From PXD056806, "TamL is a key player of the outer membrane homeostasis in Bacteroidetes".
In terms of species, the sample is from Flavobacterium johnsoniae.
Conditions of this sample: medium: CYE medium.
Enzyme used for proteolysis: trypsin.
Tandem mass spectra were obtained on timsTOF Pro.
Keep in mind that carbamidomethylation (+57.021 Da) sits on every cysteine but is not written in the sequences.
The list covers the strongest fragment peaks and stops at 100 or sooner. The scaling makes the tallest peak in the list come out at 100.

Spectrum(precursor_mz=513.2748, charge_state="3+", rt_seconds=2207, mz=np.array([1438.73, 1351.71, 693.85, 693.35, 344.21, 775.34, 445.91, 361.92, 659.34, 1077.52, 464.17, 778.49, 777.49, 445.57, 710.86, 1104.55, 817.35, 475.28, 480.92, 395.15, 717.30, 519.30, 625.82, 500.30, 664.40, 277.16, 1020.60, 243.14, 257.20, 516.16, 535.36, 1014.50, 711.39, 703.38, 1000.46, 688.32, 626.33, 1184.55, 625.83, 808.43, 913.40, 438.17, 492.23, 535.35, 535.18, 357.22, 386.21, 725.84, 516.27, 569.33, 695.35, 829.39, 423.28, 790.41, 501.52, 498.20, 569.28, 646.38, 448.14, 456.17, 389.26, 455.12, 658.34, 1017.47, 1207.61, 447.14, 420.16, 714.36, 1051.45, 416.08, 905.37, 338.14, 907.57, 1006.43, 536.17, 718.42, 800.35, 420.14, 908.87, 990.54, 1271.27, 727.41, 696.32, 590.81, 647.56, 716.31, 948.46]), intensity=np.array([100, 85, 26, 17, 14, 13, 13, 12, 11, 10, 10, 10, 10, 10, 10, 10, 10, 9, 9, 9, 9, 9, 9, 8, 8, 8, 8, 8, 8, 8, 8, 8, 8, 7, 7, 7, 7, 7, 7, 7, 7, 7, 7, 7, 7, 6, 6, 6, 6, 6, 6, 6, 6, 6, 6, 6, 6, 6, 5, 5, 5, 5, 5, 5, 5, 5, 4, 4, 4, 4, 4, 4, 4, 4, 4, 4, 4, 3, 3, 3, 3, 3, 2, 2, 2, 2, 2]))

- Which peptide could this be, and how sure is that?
  VSTDDDKIEIFKK (0.99)

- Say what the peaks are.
  389.26: int IFK; 447.14: int TDDD; 535.36: y4; 625.83: y10++; 626.33: y10++ isotope; 646.38: y5-H2O; 664.40: y5; 710.86: y12-H2O++; 777.49: y6; 778.49: y6 isotope; 1020.60: y8; 1351.71: y11; 1438.73: y12

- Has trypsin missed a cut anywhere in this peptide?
  Yes, 2; the enzyme did not cut after K7 and K12.

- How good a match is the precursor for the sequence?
  Error in ppm: -0.6 (calculated m/z 513.2751).

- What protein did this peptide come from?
  Lipoprotein (SAMN05444388_102637, A0A1M5JPG0), residues 173 to 185.

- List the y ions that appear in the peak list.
  y4, y5, y6, y8, y10, y11 and y12.